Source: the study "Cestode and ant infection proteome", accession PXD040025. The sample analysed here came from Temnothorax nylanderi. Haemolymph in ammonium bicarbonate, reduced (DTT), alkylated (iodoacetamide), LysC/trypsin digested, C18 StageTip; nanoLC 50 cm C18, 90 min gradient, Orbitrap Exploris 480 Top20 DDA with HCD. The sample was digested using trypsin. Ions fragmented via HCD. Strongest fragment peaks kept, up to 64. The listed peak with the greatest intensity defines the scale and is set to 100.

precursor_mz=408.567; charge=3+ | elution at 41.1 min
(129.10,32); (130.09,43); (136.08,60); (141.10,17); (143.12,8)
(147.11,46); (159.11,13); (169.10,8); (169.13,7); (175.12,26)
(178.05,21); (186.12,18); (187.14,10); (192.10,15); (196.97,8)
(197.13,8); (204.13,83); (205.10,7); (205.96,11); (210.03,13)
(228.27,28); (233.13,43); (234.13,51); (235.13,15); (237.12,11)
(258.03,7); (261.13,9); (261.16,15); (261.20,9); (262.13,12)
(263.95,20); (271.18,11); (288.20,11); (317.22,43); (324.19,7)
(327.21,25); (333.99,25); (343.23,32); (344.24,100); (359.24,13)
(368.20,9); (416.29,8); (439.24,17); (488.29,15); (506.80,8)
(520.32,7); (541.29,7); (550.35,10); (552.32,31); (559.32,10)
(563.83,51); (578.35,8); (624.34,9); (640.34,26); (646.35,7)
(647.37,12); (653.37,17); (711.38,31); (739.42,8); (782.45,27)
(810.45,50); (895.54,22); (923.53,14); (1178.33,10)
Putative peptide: [+57.0215]-GPRPLSAEALR
Posterior probability: 0.35
Alternative assignments: anything else, probability 0.65
Observed mass: 1222.679 Da
Interpreted peaks:
y(1): 175.12
y(2): 288.20
y(3): 359.24
y(4): 488.29
y(5): 559.32
y(6): 646.35
y(9)++: 506.80
b(3): 368.20
b(4)++: 233.13
b(6)-H2O: 647.37
b(6)-H2O++: 324.19